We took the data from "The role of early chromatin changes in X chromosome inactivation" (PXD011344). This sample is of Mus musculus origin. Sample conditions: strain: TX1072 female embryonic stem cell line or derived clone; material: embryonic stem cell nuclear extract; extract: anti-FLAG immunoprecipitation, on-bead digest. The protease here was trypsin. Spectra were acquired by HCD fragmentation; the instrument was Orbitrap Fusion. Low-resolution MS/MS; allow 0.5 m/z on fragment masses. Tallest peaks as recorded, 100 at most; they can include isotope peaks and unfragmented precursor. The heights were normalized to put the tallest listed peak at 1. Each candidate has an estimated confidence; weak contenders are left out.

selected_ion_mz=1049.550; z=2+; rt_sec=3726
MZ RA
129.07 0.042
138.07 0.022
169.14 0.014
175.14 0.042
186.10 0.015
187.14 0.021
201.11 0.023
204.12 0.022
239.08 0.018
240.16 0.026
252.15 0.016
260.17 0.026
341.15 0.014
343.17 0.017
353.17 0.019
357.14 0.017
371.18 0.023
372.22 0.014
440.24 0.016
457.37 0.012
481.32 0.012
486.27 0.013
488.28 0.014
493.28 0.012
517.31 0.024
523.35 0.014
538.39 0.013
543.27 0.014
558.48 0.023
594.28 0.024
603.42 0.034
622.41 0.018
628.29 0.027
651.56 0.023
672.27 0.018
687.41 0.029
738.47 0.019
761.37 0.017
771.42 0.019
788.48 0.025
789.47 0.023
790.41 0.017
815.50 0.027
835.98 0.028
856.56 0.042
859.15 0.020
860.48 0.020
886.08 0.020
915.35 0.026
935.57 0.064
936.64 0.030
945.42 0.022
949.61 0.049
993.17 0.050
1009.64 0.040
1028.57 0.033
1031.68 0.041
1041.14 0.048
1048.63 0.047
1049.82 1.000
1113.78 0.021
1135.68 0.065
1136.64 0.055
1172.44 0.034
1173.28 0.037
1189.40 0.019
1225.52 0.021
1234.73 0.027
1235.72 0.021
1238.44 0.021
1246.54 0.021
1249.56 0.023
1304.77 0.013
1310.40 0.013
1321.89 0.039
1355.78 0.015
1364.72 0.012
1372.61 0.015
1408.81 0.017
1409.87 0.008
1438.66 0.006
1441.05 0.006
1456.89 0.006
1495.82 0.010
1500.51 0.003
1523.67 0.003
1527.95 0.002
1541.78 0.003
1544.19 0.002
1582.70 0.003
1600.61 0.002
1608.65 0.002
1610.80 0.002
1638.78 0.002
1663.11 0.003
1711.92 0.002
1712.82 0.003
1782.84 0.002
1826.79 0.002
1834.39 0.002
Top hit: LSGETDSSSVSIFTGIKELK
Confidence: almost certain
Alternatives: none in contention
Chemical formula: C91H152N22O34; Theoretical neutral mass: 2097.0841 Da; Matched intensity: 25%; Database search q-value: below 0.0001; Precursor neutral mass: 2097.085 Da; Order taken from the database: G3-E4, S11-I12, G15-I16, K17-E18, L19-K20
Fragment annotation: 1135.68 -> y10; 935.57 -> y8; 1136.64 -> y10 M+1; 993.17 -> y19^2+; 949.61 -> y18^2+; 129.07 -> y1-18; 856.56 -> y16^2+; 1321.89 -> y12; 936.64 -> y8 M+1; 687.41 -> y6; 1234.73 -> y11; 240.16 -> b3-18; 260.17 -> y2; 788.48 -> y7; 517.31 -> y4; 201.11 -> b2; 945.42 -> b10-18; 1235.72 -> y11 M+1; 771.42 -> y7-17; 672.27 -> b7-18; 1408.81 -> y13; 488.28 -> b5; 1304.77 -> y12-17; 1495.82 -> y14; 1409.87 -> y13 M+1; 1610.80 -> y15; 1711.92 -> y16